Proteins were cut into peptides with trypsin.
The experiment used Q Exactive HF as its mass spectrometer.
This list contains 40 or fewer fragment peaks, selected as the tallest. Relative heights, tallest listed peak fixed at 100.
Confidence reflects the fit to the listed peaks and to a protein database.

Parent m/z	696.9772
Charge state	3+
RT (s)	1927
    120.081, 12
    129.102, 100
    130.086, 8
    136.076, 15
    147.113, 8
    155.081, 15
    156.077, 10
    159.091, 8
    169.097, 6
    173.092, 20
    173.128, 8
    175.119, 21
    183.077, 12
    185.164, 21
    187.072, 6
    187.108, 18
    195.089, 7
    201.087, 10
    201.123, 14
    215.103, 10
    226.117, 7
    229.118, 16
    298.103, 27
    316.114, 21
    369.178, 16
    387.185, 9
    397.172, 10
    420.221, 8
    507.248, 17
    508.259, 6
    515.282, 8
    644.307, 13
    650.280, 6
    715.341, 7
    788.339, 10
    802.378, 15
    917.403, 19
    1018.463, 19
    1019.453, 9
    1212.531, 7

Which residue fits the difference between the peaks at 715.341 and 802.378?
The separation is 87.037, consistent with serine (S) at residue mass 87.032.

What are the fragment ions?
m/z 175.119: y1 +R
m/z 420.221: y4 +GST
m/z 507.248: y5 +S
m/z 644.307: y6 +H
m/z 715.341: y7 +A
m/z 802.378: y8 +S
m/z 917.403: y9 +D
m/z 1018.463: y10 +T
m/z 1212.531: y12 +GH
m/z 650.280: y13^2+ +S
m/z 788.339: y15^2+ +EF
m/z 201.087: b2 +EA
m/z 316.114: b3 +D
m/z 183.077: b2-H2O
m/z 298.103: b3-H2O
m/z 397.172: b4-H2O
m/z 173.092: a2
m/z 187.072: internal AD
m/z 187.108: internal DV-CO
m/z 195.089: internal GH
m/z 201.123: internal VE-CO
m/z 215.103: internal DV
m/z 229.118: internal VE
m/z 120.081: immonium F

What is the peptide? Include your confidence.
EADVVEFSGHTDSAHSGSTR
Posterior probability: 99%
Alternatives: -

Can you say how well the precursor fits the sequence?
Taking 696.9788 as the calculated m/z, the error equals -2.2 ppm.

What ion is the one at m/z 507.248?
m/z 507.248 is assigned as y5, that is, the last 5 residues (SGSTR), charge 1+.

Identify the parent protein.
Eukaryotic translation initiation factor 4E (Aud_009704, A0A8H3PA05, Aspergillus udagawae), residues 224 to 243; number of other genes with the same peptide: 4.